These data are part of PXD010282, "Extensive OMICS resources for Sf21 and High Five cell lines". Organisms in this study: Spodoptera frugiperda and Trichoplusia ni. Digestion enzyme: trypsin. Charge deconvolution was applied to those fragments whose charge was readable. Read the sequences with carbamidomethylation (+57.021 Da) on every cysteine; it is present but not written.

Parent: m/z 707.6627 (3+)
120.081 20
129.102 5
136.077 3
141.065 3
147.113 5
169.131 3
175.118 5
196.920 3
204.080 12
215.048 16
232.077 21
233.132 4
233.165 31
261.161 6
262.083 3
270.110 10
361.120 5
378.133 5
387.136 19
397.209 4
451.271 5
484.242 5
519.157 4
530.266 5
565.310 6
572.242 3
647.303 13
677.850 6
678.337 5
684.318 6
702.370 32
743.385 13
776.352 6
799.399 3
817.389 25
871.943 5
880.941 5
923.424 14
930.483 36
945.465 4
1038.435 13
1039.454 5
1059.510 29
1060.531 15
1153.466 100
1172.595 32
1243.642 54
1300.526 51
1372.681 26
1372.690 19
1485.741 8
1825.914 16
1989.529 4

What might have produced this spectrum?
ACEQM[Oxidation]IEALELDHNLYR (prob. 0.99)

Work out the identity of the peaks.
1243.642 y10; 930.483 y7; 702.370 y5; 1172.595 y9; 1059.510 y8; 817.389 y6; 232.077 b2; 1372.690 y11; 1825.914 y15-CH4SO; 743.385 y12++; 204.080 a2; 1485.741 y12; 565.310 y4; 677.850 y11-H2O++; 871.943 y14-H2O++; 175.118 y1; 678.337 y11-NH3++; 530.266 y8++; 451.271 y3; 880.941 y14++; 361.120 b3; 945.465 y15++; 136.077 Y immonium; 799.399 y6-H2O

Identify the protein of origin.
LOW QUALITY PROTEIN: myosin heavy chain, non-muscle (LOC118264677, A0A9R0E7Q1, Spodoptera frugiperda), residues 743 to 759; the same sequence is also encoded elsewhere (other genes: 2).